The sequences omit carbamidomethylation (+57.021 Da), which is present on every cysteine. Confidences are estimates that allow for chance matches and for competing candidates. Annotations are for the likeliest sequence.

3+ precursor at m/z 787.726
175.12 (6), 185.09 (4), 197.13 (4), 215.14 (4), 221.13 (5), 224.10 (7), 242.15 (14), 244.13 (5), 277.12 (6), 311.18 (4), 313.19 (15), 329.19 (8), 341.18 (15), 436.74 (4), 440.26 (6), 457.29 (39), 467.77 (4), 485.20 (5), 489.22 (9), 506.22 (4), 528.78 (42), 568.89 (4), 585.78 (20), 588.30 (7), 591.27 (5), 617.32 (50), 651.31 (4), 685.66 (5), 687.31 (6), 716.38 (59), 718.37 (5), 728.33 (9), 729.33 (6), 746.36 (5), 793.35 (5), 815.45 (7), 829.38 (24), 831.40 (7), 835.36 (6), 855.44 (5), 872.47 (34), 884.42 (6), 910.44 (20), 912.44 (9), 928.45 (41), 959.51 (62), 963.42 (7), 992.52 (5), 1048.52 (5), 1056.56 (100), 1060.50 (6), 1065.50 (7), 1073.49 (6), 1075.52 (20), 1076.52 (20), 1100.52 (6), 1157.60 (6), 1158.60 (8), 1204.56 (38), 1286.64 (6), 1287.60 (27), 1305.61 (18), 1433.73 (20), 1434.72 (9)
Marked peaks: 457.29 [y4] | 617.32 [y5 +C] | 716.38 [y6 +V] | 815.45 [y7 +V] | 872.47 [y8 +G] | 436.74 [y8 2+] | 959.51 [y9 +S] | 1056.56 [y10 +P] | 528.78 [y10 2+] | 1157.60 [y11 +T] | 1286.64 [y12 +E] | 1433.73 [y13 +F] | 1060.50 [y19 2+] | 242.15 [b3 +AAV] | 591.27 [b6 +YAD] | 728.33 [b7 +H] | 829.38 [b8 +T] | 928.45 [b9 +V] | 1075.52 [b10 +F] | 1204.56 [b11 +E] | 1305.61 [b12 +T] | 440.26 [y4-NH3] | 855.44 [y8-NH3] | 910.44 [b9-H2O] | 1287.60 [b12-H2O] | 185.09 [int(PS)] | 244.13 [int(SGV)] | 277.12 [int(FE)] | 341.18 [int(PSGV)] | 1076.52 [b10 isotope] | 1158.60 [y11 isotope]
Top candidate: AAVYADHTVFETPSGVVCPGRK
Match probability: 98%
PTMs: only the fixed ones; Elemental formula: C104H161N29O32S; Bonds covered: 14 of 21; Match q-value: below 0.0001; Source protein: Apple domain-containing protein (MEDL_58046, A0A8S3UQX7); Residues: 61-82; Precursor neutral mass: 2360.156 Da

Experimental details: Organism(s): Mytilus edulis. Recorded for this sample: material: digestive gland mitochondria; extract: phosphoprotein enrichment; treatment: hypoxia-reoxygenation (10 min anoxia, 15 min reoxygenation). Protease used: trypsin. Measured on Q Exactive.